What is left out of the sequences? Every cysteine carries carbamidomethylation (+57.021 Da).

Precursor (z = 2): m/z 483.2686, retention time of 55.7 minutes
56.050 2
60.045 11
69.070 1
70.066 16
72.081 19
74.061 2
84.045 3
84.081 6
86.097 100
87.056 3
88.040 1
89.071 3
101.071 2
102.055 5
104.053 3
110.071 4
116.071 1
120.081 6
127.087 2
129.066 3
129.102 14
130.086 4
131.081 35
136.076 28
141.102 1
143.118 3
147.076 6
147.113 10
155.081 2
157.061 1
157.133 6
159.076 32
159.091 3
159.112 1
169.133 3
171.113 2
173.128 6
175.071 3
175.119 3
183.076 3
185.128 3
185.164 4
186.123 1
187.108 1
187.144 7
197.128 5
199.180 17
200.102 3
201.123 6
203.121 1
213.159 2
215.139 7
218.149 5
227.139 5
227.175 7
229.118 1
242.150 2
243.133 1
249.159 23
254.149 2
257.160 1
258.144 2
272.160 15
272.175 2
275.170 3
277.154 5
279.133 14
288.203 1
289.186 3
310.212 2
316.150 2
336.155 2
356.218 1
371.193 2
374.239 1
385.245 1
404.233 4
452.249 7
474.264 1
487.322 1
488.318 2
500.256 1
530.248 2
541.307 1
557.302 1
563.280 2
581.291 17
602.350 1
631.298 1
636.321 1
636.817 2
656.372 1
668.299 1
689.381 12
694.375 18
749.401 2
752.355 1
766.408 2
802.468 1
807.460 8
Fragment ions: 60.05 a1; 84.05 imm(E-H2O); 84.08 imm(K-NH3); 86.10 imm(L/I); 102.06 imm(E); 129.10 y1-H2O; 130.09 y1-NH3; 131.08 a2; 136.08 imm(Y); 147.11 y1; 157.13 internal AL-CO; 159.08 b2; 185.13 internal AL; 199.18 internal LL-CO; 201.12 y2-NH3; 215.14 internal LE-CO; 218.15 y2; 227.18 internal LL; 243.13 internal LE; 254.15 b3-H2O; 272.16 b3; 289.19 y3; 356.22 internal LLE; 385.25 b4; 404.23 y7++; 452.25 y4; 474.26 precursor-H2O++; 563.28 y5-H2O; 581.29 y5; 694.38 y6; 807.46 y7
Shortlist:
1) SALLEYAAK 0.99
Modifications: none; Chemical formula: C44H72N10O14; Calculated monoisotopic mass: 964.5229 Da; Precursor mass error: -0.3 ppm; Matched intensity: 62%; Bonds covered: 7 of 8; Source protein: Argininosuccinate synthase (CNAG_00930, J9VRF4); Precursor neutral mass: 964.523 Da; Residues the ladder does not order: S1-A2

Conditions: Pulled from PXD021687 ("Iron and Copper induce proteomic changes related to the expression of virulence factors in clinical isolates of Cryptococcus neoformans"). Sample species: Cryptococcus neoformans VNI. Experimental condition: strain: clinical isolate 2807 (VNI); material: cytoplasmic protein extract of yeast cells; medium: minimal medium. Digestion of the proteins employed trypsin. Run on Q Exactive HF.